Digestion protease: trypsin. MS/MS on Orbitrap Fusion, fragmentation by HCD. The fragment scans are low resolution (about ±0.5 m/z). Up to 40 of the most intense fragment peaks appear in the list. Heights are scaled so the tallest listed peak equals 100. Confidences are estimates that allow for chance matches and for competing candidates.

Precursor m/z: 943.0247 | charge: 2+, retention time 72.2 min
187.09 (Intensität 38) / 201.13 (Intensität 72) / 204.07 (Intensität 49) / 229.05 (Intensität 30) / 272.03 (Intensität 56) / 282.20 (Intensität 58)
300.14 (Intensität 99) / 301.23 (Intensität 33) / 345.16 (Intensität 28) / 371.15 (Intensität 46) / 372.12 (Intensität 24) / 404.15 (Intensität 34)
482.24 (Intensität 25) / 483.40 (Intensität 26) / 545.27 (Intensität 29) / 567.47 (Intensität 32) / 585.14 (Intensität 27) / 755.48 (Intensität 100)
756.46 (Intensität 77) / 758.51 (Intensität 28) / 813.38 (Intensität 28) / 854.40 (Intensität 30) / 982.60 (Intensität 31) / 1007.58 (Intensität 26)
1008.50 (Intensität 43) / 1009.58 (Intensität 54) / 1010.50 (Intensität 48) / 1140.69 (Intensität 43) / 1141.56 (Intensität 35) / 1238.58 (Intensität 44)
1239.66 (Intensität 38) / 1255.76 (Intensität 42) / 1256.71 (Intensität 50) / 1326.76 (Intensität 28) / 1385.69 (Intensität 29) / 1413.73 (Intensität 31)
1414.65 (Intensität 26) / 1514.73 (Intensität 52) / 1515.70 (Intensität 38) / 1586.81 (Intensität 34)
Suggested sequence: LWATASDGTQVPISLVVK
Estimated confidence: high
Other contenders: none found
PTMs: none
Elemental formula: C86H141N21O26
Theoretical neutral mass: 1884.0357 Da
Mass error: -0.4 ppm
Intensity explained: 47%
Cleavages seen: 10 of 17
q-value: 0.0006
Observed mass: 1884.035 Da
Stretches of unproven order: L1-W2, A5-S6, G8-T9, P12-I13, S14-L15, V16-K18
Peak assignments:
229.05  y2-NH3
272.03  a2
282.20  b2-H2O
300.14  b2
345.16  y3
371.15  b3
545.27  y5
755.48  y7
854.40  y8
982.60  y9
1140.69  y11
1141.56  y11 13C
1255.76  y12
1413.73  y14
1414.65  y14 13C
1514.73  y15
1515.70  y15 13C